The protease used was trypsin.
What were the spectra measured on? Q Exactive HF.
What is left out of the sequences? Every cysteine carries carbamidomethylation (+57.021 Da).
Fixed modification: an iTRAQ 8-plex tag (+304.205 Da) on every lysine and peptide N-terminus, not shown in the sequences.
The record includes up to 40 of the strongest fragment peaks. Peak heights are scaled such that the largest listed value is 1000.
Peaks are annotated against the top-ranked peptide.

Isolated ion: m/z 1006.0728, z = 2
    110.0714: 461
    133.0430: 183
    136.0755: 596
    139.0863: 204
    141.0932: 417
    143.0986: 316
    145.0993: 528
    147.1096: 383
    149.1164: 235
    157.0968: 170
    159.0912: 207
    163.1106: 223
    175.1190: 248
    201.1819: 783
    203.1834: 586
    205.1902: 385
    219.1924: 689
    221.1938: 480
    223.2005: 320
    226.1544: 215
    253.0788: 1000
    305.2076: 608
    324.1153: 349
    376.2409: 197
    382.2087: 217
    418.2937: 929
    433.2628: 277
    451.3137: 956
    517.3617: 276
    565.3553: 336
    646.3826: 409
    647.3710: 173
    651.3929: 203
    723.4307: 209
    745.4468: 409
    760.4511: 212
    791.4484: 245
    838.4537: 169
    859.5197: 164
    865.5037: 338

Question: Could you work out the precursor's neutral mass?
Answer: Subtract 1.00728 from the m/z and multiply the result by 2: 2010.131 Da.

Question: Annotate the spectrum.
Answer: 451.3137: y1, 651.3929: y3, 418.2937: b1, 517.3617: b2, 760.4511: b4, 859.5197: b5

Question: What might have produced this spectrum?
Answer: IVENVTESIAAEK (confident)

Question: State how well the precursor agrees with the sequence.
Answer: Compared with the calculated m/z (1006.0802), the error amounts to -7.4 ppm.

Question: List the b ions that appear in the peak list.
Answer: b1, b2, b4 and b5.